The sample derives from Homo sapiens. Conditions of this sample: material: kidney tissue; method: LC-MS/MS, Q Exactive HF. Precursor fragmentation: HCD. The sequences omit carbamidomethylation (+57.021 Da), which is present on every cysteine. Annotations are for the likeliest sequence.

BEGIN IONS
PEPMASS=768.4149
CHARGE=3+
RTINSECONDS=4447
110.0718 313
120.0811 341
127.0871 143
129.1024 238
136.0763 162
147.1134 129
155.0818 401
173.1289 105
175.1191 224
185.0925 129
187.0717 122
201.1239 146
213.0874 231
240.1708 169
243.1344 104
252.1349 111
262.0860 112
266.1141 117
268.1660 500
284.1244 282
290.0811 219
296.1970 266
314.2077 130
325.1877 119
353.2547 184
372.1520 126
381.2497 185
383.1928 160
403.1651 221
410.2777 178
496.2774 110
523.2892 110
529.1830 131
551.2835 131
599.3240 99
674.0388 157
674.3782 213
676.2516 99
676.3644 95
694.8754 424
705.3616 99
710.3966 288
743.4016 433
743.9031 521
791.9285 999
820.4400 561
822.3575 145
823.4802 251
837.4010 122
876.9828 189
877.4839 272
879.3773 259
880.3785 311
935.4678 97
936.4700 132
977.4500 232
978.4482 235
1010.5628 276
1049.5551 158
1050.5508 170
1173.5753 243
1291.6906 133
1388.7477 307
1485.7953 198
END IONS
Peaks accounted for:
  175.1191 y1 +R
  710.3966 y8
  823.4802 y9 +L
  1291.6906 y13
  1388.7477 y14 +P
  694.8754 y14^2
  1485.7953 y15 +P
  743.4016 y15^2
  791.9285 y16^2 +P
  820.4400 y17^2 +G
  876.9828 y18^2 +L
  1010.5628 y21^2 +PGI
  674.0388 y21^3
  213.0874 b2 +N(+0.98)P
  284.1244 b3 +A
  551.2835 b6 +PGI
  266.1141 b3-H2O
  185.0925 a2
  523.2892 a6
  127.0871 internal-PG-CO
  155.0818 internal-PG
  252.1349 internal-GPP
  268.1660 internal-PGI
  325.1877 internal-LGGP
  381.2497 internal-PGIL
  110.0718 immonium H
  120.0811 immonium F
  674.3782 y21^3 13C
  743.9031 y15^2 13C
  877.4839 y18^2 13C
ID: N(+0.98)PAPGILGPPPPSFHLGGPAVGPR [high, 90%]
Molecular formula: C107H163N29O28; Precursor mass error: +0.3 ppm; Share of listed intensity explained: 61%; Backbone bonds with an ion: 11 of 23; Protein match: Matrin-3 (MATR3, P43243); Protein positions: 350-373; Measured neutral mass: 2302.223 Da